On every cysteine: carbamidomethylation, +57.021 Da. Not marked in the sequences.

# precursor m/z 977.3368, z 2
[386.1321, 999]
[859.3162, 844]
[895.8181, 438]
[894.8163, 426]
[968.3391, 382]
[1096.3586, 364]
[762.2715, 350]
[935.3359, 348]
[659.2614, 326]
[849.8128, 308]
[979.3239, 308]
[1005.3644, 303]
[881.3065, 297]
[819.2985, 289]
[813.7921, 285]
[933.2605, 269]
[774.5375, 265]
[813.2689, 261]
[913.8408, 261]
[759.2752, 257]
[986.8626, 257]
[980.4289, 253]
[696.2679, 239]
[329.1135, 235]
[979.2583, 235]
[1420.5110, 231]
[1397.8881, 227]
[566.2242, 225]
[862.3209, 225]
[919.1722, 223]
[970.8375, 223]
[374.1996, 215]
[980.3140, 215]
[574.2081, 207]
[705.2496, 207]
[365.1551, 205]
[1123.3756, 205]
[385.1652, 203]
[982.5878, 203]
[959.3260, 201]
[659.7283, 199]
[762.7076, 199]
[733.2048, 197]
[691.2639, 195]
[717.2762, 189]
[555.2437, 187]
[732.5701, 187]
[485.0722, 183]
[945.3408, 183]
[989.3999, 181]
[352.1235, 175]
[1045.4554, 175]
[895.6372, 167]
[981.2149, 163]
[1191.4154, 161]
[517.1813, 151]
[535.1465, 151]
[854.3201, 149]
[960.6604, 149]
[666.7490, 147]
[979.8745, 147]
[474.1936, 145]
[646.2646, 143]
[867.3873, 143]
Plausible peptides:
  GKDTCEEDCPGSTMGYM(+15.99) (prob. 99%)
Formula: C75H116N20O33S4
Calculated mass: 1952.6897 Da
Intensity explained: 32%
Peptide ends: one end was not made by the enzyme
Explained peaks: y2 at 329.1135, b4-NH3 at 385.1652, y3 at 386.1321, internal-PGSTM at 474.1936, y4 at 517.1813, b12-H2O^2 at 659.7283, b6 at 691.2639, y6 at 705.2496, y7 at 762.2715, y8 at 859.3162, b16^2 at 894.8163, b8 at 935.3359, parent-CH4SO^2 at 945.3408, parent-H2O^2 at 968.3391, b13-NH3 at 1420.5110

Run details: Experimental condition: organism: Macaca fascicularis; material: sperm. Proteolytic enzyme: trypsin. Mass spectrometer: timsTOF Pro.